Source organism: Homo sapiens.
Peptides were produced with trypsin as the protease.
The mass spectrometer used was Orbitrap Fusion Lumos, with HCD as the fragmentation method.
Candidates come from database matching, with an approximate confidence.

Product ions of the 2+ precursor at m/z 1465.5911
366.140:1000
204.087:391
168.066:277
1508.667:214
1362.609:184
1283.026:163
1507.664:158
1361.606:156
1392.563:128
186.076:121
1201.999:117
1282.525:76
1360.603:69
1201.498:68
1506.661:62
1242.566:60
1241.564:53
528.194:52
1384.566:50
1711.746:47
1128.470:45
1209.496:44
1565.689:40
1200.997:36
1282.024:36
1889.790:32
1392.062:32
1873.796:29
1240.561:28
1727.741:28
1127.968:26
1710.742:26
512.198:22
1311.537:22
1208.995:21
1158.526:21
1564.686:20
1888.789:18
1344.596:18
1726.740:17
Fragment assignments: none
ID: unidentified
Measured neutral mass: 2929.168 Da